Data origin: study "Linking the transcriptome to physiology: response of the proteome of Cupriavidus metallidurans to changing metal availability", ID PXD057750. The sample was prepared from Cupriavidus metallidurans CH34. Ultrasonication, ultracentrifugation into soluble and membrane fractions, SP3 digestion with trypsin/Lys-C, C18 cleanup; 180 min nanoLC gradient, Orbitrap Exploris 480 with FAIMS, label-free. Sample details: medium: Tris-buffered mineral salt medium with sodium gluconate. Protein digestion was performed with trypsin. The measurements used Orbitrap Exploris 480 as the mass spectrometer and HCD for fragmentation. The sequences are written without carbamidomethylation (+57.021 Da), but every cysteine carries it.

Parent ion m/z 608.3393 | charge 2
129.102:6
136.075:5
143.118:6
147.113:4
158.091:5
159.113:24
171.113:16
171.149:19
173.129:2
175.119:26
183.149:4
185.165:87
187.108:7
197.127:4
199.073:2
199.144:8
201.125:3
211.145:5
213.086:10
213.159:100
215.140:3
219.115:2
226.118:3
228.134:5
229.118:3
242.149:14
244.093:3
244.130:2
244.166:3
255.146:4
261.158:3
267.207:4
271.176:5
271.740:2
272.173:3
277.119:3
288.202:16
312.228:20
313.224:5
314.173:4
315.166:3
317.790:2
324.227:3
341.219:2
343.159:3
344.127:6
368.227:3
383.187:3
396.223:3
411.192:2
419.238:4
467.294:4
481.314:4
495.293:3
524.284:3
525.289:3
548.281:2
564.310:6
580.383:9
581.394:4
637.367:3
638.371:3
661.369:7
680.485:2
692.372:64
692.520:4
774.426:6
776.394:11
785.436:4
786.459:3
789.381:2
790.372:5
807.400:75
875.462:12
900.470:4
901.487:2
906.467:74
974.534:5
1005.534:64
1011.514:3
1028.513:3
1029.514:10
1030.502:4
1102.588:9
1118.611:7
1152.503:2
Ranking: {"IGAVVDIEFPR": "90%"}
PTMs: none
Mass error: -1.5 ppm
Explained intensity: 15%
Protein: ATP synthase subunit beta (atpD, Q1LHL0)
Organism: Cupriavidus metallidurans
Peptide ends: one end was not made by the enzyme
Peak assignments:
ion	m/z
y1+	175.119
y2+	272.173
y3+	419.238
y4+	548.281
y5+	661.369
y6+	776.394
y7+	875.462
y8+	974.534
y10+	1102.588
b2+	171.113
b3+	242.149
b4+	341.219
y1-NH3+	158.091
y2-NH3+	255.146
a2+	143.118
a4+	313.224